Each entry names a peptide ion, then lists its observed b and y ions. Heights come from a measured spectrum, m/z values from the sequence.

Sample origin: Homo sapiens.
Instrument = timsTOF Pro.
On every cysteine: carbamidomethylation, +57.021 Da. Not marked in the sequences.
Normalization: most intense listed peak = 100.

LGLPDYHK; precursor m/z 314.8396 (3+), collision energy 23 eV
284.172 = 75 (y2+), 330.161 = 100 (y5++), 447.235 = 36 (y3+), 562.262 = 40 (y4+), 659.315 = 43 (y5+)

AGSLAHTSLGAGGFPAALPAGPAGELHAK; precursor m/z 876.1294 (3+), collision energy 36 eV
218.150 = 48 (y2+), 355.209 = 45 (y3+), 411.727 = 79 (y8++), 468.293 = 48 (y4+), 483.754 = 24 (b11++), 512.265 = 57 (b12++)
524.283 = 56 (y11++), 537.278 = 45 (b6+), 540.775 = 26 (b13++), 580.825 = 100 (y12++), 614.309 = 58 (b14++), 616.343 = 36 (y13++)
638.326 = 15 (b7+), 654.357 = 36 (y6+), 662.836 = 40 (b15++), 698.354 = 40 (b16++), 700.388 = 68 (y15++), 725.358 = 40 (b8+)
725.394 = 28 (y7+), 733.873 = 86 (b17++), 773.922 = 49 (y16++), 790.415 = 77 (b18++), 822.447 = 67 (y8+), 838.442 = 12 (b9+)
879.468 = 48 (y9+), 895.463 = 54 (b10+), 950.505 = 36 (y10+), 951.497 = 55 (b22++), 951.515 = 7 (y21++), 966.500 = 53 (b11+)
1023.522 = 6 (b12+), 1047.558 = 89 (y11+), 1080.543 = 31 (b13+), 1160.642 = 24 (y12+), 1206.145 = 7 (y26++), 1227.612 = 29 (b14+)
1231.679 = 18 (y13+), 1302.716 = 30 (y14+), 1466.739 = 34 (b17+)

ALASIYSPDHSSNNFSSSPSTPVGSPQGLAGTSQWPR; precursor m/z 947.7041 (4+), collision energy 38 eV
272.172 = 24 (y2+), 343.198 = 27 (b4+), 456.282 = 26 (b5+), 458.251 = 35 (y3+), 536.780 = 40 (y10++), 586.310 = 18 (y4+)
619.345 = 9 (b6+), 649.336 = 39 (y12++), 673.342 = 100 (y5+), 692.852 = 24 (y13++), 706.377 = 23 (b7+), 721.363 = 18 (y14++)
729.336 = 15 (b14++), 774.389 = 23 (y6+), 802.871 = 22 (b15++), 819.423 = 33 (y16++), 831.411 = 23 (y7+), 869.947 = 36 (y17++)
902.448 = 21 (y8+), 961.990 = 39 (y19++), 1005.506 = 30 (y20++), 1015.532 = 18 (y9+), 1049.022 = 34 (y21++), 1072.553 = 20 (y10+)
1246.072 = 18 (b25++), 1297.665 = 8 (y12+), 1387.139 = 24 (b28++), 1441.718 = 21 (y14+)

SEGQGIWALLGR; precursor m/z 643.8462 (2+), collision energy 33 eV
217.082 = 42 (b2+), 274.103 = 35 (b3+), 345.224 = 43 (y3+), 402.162 = 20 (b4+), 458.309 = 58 (y4+), 459.183 = 39 (b5+)
529.346 = 100 (y5+), 572.267 = 28 (b6+), 715.425 = 76 (y6+), 758.347 = 18 (b7+), 828.509 = 31 (y7+), 885.531 = 43 (y8+)
942.468 = 14 (b9+), 1013.589 = 24 (y9+), 1055.552 = 34 (b10+), 1070.611 = 21 (y10+)

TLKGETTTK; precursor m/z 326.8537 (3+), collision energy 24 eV
349.208 = 55 (y3+), 382.711 = 100 (y7++), 450.256 = 48 (y4+), 529.298 = 39 (b5+), 636.320 = 59 (y6+), 764.415 = 68 (y7+)

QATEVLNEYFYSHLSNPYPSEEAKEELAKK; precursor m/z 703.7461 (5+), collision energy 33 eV
275.208 = 64 (y2+), 346.245 = 74 (y3+), 430.193 = 38 (b4+), 458.777 = 52 (y8++), 459.329 = 56 (y4+), 523.298 = 20 (y9++)
529.262 = 17 (b5+), 588.372 = 22 (y5+), 642.346 = 63 (b6+), 679.862 = 64 (y12++), 717.414 = 44 (y6+), 756.389 = 41 (b7+)
761.393 = 57 (y13++), 809.920 = 89 (y14++), 845.509 = 37 (y7+), 885.431 = 100 (b8+), 910.457 = 85 (y16++), 916.546 = 64 (y8+)
948.942 = 78 (b16++), 1035.529 = 80 (y18++), 1160.576 = 38 (y20++), 1195.563 = 50 (b10+), 1261.663 = 38 (y11+)

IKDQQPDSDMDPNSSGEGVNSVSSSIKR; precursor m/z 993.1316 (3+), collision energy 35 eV
590.362 = 60 (y5+), 613.330 = 88 (b5+), 660.349 = 98 (y13++), 677.394 = 83 (y6+), 776.462 = 77 (y7+), 825.410 = 10 (b7+)
852.929 = 58 (y17++), 858.362 = 100 (b16++), 977.537 = 55 (y9+), 1273.536 = 24 (b11+)